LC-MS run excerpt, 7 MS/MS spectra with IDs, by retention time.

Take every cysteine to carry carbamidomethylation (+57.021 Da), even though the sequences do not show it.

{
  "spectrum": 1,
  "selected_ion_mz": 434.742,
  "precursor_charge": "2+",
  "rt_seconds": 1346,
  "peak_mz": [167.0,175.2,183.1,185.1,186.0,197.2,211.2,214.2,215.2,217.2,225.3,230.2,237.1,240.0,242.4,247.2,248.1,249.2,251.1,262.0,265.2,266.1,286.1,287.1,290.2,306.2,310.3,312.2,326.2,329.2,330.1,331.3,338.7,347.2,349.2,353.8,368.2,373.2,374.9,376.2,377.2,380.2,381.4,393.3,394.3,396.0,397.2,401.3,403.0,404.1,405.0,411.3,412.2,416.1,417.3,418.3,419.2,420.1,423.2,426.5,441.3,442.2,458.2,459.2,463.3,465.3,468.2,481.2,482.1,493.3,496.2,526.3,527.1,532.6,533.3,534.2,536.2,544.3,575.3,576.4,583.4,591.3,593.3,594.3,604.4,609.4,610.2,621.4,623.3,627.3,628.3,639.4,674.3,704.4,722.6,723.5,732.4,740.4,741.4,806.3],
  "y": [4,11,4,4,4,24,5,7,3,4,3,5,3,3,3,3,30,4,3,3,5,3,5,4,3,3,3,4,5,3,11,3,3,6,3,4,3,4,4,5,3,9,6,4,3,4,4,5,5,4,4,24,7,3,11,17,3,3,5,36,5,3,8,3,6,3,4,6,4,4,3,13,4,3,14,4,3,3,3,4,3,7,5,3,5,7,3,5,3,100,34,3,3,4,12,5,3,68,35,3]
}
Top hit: KITDYTK (near certain, 99%)
Assignments: y2 = 248.1, y3 = 411.3, y4 = 526.3, y5 = 627.3, y6 = 740.4, b4 = 458.2, b5 = 621.4, b6 = 722.6, y3-H2O = 393.3, b2-NH3 = 225.3, b3-NH3 = 326.2, b4-NH3 = 441.3, b6-H2O = 704.4, a2 = 214.2, y3 M+1 = 412.2, b4 M+1 = 459.2, y4 M+1 = 527.1, y5 M+1 = 628.3, b6 M+1 = 723.5, y6 M+1 = 741.4

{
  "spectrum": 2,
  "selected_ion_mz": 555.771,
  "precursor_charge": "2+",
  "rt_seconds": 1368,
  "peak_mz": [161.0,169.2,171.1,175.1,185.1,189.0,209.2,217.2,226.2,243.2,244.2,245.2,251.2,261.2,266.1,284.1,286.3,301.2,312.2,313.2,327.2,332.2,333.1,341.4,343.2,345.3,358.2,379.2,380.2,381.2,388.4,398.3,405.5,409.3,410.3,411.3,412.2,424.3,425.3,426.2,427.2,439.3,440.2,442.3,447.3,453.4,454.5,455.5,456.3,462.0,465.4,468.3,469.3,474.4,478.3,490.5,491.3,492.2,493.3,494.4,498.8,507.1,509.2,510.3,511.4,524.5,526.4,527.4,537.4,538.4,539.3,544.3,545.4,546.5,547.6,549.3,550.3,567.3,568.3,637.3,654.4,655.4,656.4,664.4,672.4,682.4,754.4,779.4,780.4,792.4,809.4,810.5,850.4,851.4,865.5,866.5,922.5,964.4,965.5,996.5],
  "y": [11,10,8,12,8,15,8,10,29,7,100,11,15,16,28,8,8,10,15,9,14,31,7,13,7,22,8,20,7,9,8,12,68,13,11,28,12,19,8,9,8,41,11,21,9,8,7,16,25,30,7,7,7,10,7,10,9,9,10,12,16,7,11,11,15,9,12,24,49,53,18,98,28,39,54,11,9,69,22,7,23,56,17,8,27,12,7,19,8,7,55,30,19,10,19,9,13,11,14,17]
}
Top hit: GMLHQPDANK (near certain, 99%)
Assignments: y2 = 261.2, y3 = 332.2, y4 = 447.3, y5 = 544.3, y6 = 672.4, y7 = 809.4, y7++ = 405.5, y8 = 922.5, y8++ = 462.0, b2 = 189.0, b4 = 439.3, b5 = 567.3, b6 = 664.4, b7 = 779.4, b8 = 850.4, b9 = 964.4, y2-H2O = 243.2, y2-NH3 = 244.2, y6-H2O = 654.4, y6-NH3 = 655.4, y7-NH3 = 792.4, b2-H2O = 171.1, a2 = 161.0, a4 = 411.3, precursor-H2O++ = 546.5, b4 M+1 = 440.2, y5 M+1 = 545.4, b5 M+1 = 568.3, y6-NH3 M+1 = 656.4, b7 M+1 = 780.4, y7 M+1 = 810.5, b8 M+1 = 851.4

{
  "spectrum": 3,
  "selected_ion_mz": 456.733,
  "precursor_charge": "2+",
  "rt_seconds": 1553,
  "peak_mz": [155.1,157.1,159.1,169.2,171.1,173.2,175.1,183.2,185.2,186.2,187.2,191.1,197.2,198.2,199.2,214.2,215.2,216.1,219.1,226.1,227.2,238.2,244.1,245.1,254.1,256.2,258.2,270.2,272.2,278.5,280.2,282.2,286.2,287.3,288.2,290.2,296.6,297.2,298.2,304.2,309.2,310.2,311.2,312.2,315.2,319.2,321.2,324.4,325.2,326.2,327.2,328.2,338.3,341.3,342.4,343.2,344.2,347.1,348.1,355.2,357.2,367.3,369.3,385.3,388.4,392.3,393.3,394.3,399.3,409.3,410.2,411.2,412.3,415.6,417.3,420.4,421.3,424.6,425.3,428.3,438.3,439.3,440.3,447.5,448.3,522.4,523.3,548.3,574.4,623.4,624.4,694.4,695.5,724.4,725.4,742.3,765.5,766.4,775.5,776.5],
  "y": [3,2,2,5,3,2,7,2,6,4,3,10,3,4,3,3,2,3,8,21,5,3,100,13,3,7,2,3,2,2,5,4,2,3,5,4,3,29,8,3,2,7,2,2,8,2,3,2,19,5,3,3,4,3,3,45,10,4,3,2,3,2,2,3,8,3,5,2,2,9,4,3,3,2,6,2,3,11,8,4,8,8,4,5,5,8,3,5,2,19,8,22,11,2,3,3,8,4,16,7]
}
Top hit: M[Oxidation]AATLAYR (very likely, 90%)
Assignments: y1 = 175.1, y2 = 338.3, y3 = 409.3, y4 = 522.4, y5 = 623.4, y6 = 694.4, y7 = 765.5, b2 = 219.1, b3 = 290.2, y2-NH3 = 321.2, y3-NH3 = 392.3, b3-H2O = 272.2, a2 = 191.1, y4 M+1 = 523.3, y5 M+1 = 624.4, y6 M+1 = 695.5, y7 M+1 = 766.4

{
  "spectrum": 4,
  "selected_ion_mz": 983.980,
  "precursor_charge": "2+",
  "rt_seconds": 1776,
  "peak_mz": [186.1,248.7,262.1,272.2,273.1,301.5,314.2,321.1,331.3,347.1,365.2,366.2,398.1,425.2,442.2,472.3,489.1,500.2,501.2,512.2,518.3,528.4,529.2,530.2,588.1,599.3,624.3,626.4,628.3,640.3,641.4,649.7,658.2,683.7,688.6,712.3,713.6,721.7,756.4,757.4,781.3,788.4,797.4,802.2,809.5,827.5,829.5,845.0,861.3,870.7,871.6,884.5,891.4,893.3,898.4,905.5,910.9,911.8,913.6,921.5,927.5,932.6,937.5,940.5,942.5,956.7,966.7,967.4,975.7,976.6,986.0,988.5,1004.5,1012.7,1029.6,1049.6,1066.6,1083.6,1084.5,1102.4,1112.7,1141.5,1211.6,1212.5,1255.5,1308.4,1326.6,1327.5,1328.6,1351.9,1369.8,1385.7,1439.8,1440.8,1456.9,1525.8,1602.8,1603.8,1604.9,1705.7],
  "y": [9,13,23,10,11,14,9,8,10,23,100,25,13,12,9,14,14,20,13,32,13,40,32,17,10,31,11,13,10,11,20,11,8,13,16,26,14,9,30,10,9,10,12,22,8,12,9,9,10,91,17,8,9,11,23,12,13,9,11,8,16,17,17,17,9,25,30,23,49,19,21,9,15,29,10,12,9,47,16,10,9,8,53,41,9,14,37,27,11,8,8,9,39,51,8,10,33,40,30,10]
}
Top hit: NLHYLDKANADLSSYDK (near certain, 99%)
Assignments: y2 = 262.1, y3 = 425.2, y4 = 512.2, y5 = 599.3, y6 = 712.3, y7 = 827.5, y8 = 898.4, y10 = 1083.6, y11 = 1211.6, y12 = 1326.6, y13 = 1439.8, y14 = 1602.8, y15++ = 870.7, b3 = 365.2, b4 = 528.4, b5 = 641.4, b6 = 756.4, b7 = 884.5, b11 = 1255.5, b15 = 1705.7, b3-H2O = 347.1, b5-NH3 = 624.3, b8-H2O = 937.5, b14-NH3 = 1525.8, a4 = 500.2, b3 M+1 = 366.2, b6 M+1 = 757.4, y10 M+1 = 1084.5, y11 M+1 = 1212.5, y12 M+1 = 1327.5, y14 M+1 = 1603.8

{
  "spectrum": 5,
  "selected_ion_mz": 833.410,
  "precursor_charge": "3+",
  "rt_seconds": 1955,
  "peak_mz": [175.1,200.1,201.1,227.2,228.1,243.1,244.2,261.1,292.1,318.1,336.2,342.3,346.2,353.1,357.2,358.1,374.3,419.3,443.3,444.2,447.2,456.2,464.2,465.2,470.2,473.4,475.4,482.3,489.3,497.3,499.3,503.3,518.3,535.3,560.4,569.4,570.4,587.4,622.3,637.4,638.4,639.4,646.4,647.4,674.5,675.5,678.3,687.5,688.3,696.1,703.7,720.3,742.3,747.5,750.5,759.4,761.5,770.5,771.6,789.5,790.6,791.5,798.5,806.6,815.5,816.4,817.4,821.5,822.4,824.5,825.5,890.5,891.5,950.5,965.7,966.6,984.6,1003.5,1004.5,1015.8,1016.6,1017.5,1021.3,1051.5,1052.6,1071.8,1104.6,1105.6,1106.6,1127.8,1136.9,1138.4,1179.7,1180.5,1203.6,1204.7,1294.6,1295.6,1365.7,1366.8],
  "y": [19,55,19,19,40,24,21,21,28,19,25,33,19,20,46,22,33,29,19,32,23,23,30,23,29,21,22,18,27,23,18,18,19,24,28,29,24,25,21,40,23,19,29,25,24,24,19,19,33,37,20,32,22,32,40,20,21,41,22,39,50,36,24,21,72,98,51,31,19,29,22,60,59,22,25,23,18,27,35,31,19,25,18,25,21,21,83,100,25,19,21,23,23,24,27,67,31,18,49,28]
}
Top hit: NIELVAYDSKADQTEAINAYNR (near certain, 99%)
Assignments: y1 = 175.1, y5 = 637.4, y6 = 750.5, y7 = 821.5, y8 = 950.5, y9 = 1051.5, y10 = 1179.7, y11 = 1294.6, y12 = 1365.7, y13++ = 747.5, y17++ = 965.7, y19++ = 1071.8, b2 = 228.1, b3 = 357.2, b4 = 470.2, b5 = 569.4, b11 = 1204.7, b20++ = 1105.6, a2 = 200.1, y7 M+1 = 822.4, y9 M+1 = 1052.6, y11 M+1 = 1295.6, y12 M+1 = 1366.8

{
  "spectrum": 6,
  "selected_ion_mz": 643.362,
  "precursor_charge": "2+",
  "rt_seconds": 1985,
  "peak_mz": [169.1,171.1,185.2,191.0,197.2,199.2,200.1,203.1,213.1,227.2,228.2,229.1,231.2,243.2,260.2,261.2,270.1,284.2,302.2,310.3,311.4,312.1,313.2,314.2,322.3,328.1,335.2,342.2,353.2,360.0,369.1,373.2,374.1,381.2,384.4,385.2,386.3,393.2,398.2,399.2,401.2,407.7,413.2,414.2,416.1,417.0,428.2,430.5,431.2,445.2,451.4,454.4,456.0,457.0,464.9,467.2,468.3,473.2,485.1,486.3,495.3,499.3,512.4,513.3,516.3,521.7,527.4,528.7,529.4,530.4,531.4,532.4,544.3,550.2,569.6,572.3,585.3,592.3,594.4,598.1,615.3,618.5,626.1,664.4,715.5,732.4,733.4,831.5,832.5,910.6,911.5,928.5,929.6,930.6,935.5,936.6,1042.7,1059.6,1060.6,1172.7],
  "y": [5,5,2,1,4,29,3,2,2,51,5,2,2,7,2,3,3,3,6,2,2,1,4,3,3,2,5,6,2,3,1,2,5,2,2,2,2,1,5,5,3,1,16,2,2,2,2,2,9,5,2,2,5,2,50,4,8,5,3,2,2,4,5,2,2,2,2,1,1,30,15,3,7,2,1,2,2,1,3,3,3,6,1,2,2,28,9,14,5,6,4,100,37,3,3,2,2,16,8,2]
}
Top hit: LLMPVNSPVSTK (near certain, 99%)
Assignments: y3 = 335.2, y5 = 531.4, y6 = 618.5, y7 = 732.4, y8 = 831.5, y9 = 928.5, y9++ = 464.9, y10 = 1059.6, y10++ = 530.4, y11 = 1172.7, b2 = 227.2, y9-H2O = 910.6, a2 = 199.2, y5 M+1 = 532.4, y7 M+1 = 733.4, y8 M+1 = 832.5, y9 M+1 = 929.6, y10 M+1 = 1060.6

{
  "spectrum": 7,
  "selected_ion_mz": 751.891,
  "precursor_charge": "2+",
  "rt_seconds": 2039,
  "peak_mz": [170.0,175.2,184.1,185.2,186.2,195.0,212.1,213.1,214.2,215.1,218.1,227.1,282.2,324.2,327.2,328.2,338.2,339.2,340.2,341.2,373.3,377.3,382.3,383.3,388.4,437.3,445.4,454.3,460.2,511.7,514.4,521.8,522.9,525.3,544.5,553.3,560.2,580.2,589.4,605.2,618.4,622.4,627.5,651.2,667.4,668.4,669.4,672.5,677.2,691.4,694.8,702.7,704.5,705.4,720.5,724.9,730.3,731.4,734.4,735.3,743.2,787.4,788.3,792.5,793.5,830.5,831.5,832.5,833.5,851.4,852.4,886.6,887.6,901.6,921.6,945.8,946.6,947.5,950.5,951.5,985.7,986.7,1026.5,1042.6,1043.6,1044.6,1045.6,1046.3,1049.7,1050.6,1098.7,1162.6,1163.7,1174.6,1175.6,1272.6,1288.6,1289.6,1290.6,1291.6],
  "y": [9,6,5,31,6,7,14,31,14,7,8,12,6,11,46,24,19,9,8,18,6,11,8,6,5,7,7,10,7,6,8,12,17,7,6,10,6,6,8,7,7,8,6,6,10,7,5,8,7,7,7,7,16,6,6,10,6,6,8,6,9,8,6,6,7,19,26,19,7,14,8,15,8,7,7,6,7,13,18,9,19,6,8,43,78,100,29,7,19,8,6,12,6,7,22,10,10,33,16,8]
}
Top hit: NPEIVVM[Oxidation]DTDIIK (very likely, 90%)
Assignments: y3 = 373.3, y5 = 589.4, y6 = 704.5, y7 = 851.4, y8 = 950.5, y9 = 1049.7, y10 = 1162.6, b2 = 212.1, b3 = 341.2, b4 = 454.3, b5 = 553.3, b2-NH3 = 195.0, b3-NH3 = 324.2, b4-NH3 = 437.3, a2 = 184.1, precursor-H2O++ = 743.2, y6 M+1 = 705.4, y7 M+1 = 852.4, y8 M+1 = 951.5, y9 M+1 = 1050.6, y10 M+1 = 1163.7

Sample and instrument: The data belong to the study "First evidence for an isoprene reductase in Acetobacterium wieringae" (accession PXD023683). Protein cleavage by trypsin. Spectra were acquired by HCD fragmentation; the instrument was Orbitrap Fusion Lumos. Fragments were measured at unit resolution, so match them within 0.5 m/z.